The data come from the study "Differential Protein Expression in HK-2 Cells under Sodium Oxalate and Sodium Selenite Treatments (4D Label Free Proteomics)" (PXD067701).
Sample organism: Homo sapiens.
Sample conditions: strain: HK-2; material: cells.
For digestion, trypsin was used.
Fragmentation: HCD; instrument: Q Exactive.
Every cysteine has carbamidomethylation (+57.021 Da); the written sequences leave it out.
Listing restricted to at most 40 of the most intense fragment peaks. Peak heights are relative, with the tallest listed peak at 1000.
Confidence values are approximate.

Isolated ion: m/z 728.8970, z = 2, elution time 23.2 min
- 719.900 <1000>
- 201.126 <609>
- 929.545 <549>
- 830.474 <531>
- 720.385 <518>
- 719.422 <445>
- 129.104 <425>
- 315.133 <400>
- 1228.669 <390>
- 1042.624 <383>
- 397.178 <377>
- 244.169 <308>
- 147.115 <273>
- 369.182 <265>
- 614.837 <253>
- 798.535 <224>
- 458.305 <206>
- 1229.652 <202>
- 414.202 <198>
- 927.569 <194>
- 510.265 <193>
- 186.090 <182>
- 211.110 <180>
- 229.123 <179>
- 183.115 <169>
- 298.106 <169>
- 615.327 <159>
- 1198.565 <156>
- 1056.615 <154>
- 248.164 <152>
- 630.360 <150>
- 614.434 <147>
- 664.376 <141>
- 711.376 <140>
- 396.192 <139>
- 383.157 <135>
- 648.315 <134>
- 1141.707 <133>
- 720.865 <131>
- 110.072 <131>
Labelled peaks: 147.115 y1 +K, 248.164 y2 +T, 458.305 y4 +PL, 798.535 y7 +ALR, 927.569 y8 +E, 1056.615 y9 +E, 1228.669 y11 +GD, 614.837 y11++, 664.376 y12++ +V, 229.123 b2 +EV, 129.104 y1-H2O, 211.110 b2-H2O, 383.157 b4-H2O, 201.126 a2, 719.900 prec-H2O++, 720.385 prec-NH3++
Ranking:
#1 EVGDEEALRPLTK - 99%
PTMs: none | Bond coverage: 8 of 12 | From protein: Nestin (NES, P48681) | Protein positions: 682-694 | Protein's organism: Homo sapiens | Measured neutral mass: 1455.779 Da | Cleavage: one end was not made by the enzyme